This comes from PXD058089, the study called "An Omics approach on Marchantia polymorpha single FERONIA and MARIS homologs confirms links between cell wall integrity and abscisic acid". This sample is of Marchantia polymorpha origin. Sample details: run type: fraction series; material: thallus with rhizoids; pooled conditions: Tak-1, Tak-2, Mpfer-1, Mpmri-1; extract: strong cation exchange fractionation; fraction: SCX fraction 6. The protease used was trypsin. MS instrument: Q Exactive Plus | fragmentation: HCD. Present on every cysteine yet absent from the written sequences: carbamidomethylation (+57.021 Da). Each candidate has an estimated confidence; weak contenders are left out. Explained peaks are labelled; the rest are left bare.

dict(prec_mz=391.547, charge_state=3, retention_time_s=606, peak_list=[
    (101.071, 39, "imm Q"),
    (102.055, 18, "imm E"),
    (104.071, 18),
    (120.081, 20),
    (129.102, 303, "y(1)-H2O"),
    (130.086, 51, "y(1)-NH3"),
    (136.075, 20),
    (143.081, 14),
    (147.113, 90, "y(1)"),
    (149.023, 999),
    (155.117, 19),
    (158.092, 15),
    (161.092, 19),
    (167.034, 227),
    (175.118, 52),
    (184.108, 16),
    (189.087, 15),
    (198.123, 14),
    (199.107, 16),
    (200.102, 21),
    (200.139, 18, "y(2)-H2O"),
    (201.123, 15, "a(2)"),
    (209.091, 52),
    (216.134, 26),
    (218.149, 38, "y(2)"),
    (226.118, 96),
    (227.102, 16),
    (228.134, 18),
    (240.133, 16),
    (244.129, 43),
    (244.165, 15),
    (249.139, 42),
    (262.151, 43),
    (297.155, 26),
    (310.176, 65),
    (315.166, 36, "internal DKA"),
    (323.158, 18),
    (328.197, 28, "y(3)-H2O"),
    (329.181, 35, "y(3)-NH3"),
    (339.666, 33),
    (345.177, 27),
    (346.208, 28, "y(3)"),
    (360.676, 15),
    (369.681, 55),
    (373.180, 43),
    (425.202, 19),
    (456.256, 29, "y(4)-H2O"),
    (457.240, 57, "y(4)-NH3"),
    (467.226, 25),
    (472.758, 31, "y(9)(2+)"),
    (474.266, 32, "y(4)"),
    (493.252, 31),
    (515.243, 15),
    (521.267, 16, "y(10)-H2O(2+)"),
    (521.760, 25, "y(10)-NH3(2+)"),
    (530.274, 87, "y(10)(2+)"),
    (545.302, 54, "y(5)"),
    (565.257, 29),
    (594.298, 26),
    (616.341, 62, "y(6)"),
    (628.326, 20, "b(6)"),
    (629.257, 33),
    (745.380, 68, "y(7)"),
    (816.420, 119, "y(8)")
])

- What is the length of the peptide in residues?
  11 residues in total.

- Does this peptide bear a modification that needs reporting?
  None.

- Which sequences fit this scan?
  IDKAEAAQQAK
Conf.: 99%